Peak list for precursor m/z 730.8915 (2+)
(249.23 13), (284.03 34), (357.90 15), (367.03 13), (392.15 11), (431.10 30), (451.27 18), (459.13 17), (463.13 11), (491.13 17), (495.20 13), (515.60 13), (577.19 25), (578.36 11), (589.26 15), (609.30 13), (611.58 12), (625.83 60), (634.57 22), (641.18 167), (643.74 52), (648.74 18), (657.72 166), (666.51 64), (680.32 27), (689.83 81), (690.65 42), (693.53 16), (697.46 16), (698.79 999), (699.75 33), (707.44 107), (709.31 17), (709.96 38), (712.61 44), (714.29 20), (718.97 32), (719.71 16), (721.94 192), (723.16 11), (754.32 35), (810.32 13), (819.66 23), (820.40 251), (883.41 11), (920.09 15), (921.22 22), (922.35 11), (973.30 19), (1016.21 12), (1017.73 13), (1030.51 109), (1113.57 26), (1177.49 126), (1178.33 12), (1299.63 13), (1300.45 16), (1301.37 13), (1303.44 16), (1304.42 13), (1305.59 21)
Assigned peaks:
| m/z | ion |
|---|---|
| 284.03 | y2 |
| 431.10 | y3 |
| 641.18 | y5 |
| 657.72 | b9 2+ |
| 707.44 | b4 |
| 721.94 | precursor-H2O 2+ |
| 754.32 | y6 |
| 820.40 | b5 |
| 1030.51 | b7 |
| 1177.49 | b8 |
| 1178.33 | b8 iso1 |
Interpretation: [+304.2071]-SVSELPIM[+15.9949]HQ
Confidence: almost certain
Runners-up: none found
Chemical formula: C57[13C]7H106N14[15N]2O20S
Theoretical neutral mass: 1459.7666 Da
Error: +1.3 ppm
Explained intensity: 37%
Observed mass: 1459.768 Da
Specificity: one end was not made by the enzyme
Stretches of unproven order: S1-E4, P6-I7

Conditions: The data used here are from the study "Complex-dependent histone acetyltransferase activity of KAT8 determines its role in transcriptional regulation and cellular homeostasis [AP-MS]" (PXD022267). Source organism: Homo sapiens. Sample conditions: strain: THP-1; material: cells, anti-FLAG immunoprecipitate; treatment: anti-FLAG pull-down; mixed bait: parental, FLAG-KANSL2, FLAG-KANSL3, FLAG-KAT8. Digestion protease: trypsin. Instrument used: Orbitrap Fusion Lumos. Fragmentation used: CID. MS2 resolution: low (0.5 m/z tolerance).